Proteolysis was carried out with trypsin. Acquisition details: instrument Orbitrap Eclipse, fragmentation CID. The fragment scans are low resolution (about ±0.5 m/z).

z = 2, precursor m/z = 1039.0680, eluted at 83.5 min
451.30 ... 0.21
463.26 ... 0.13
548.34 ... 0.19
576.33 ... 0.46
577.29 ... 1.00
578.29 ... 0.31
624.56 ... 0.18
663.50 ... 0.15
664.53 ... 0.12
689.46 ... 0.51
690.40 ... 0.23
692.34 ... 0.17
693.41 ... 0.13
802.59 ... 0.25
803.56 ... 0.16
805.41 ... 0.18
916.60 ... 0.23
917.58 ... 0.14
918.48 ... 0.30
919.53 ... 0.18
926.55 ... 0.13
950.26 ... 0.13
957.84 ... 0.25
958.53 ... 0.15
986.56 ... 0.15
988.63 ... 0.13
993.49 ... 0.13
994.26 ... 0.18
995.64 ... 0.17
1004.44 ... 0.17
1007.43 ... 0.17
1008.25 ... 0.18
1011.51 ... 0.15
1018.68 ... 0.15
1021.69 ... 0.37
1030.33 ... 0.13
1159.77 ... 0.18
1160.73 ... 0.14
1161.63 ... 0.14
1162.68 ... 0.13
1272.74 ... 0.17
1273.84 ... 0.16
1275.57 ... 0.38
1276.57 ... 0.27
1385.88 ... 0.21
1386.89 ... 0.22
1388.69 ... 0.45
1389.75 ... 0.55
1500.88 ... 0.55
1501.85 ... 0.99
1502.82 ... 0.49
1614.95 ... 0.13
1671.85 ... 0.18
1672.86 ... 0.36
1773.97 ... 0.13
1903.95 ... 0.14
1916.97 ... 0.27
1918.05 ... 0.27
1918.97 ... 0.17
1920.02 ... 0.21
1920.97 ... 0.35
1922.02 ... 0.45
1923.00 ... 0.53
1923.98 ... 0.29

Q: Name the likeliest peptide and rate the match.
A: [TMTpro]-TGIILNNELLDLC[Carbamidomethyl]ER
Posterior probability: 0.99
Alternative assignments: none close

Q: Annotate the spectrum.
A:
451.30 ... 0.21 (?)
463.26 ... 0.13 (b2)
548.34 ... 0.19 (a3)
576.33 ... 0.46 (b3)
577.29 ... 1.00 (y4)
578.29 ... 0.31 (y4 iso1)
624.56 ... 0.18 (?)
663.50 ... 0.15 (?)
664.53 ... 0.12 (?)
689.46 ... 0.51 (b4)
690.40 ... 0.23 (b4 iso1)
692.34 ... 0.17 (y5)
693.41 ... 0.13 (?)
802.59 ... 0.25 (b5)
803.56 ... 0.16 (b5 iso1)
805.41 ... 0.18 (y6)
916.60 ... 0.23 (b6)
917.58 ... 0.14 (b6 iso1)
918.48 ... 0.30 (y7)
919.53 ... 0.18 (y7 iso1)
926.55 ... 0.13 (?)
950.26 ... 0.13 (?)
957.84 ... 0.25 (?)
958.53 ... 0.15 (?)
986.56 ... 0.15 (?)
988.63 ... 0.13 (?)
993.49 ... 0.13 (?)
994.26 ... 0.18 (?)
995.64 ... 0.17 (?)
1004.44 ... 0.17 (?)
1007.43 ... 0.17 (?)
1008.25 ... 0.18 (?)
1011.51 ... 0.15 (?)
1018.68 ... 0.15 (?)
1021.69 ... 0.37 (?)
1030.33 ... 0.13 (precursor-H2O^2+)
1159.77 ... 0.18 (b8)
1160.73 ... 0.14 (b8 iso1)
1161.63 ... 0.14 (y9)
1162.68 ... 0.13 (?)
1272.74 ... 0.17 (b9)
1273.84 ... 0.16 (b9 iso1)
1275.57 ... 0.38 (y10)
1276.57 ... 0.27 (y10 iso1)
1385.88 ... 0.21 (b10)
1386.89 ... 0.22 (b10 iso1)
1388.69 ... 0.45 (y11)
1389.75 ... 0.55 (?)
1500.88 ... 0.55 (b11)
1501.85 ... 0.99 (y12)
1502.82 ... 0.49 (y12 iso1)
1614.95 ... 0.13 (y13)
1671.85 ... 0.18 (y14)
1672.86 ... 0.36 (?)
1773.97 ... 0.13 (b13)
1903.95 ... 0.14 (?)
1916.97 ... 0.27 (?)
1918.05 ... 0.27 (?)
1918.97 ... 0.17 (?)
1920.02 ... 0.21 (?)
1920.97 ... 0.35 (?)
1922.02 ... 0.45 (?)
1923.00 ... 0.53 (?)
1923.98 ... 0.29 (?)

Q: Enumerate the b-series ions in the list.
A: b2, b3, b4, b5, b6, b8, b9, b10, b11 and b13.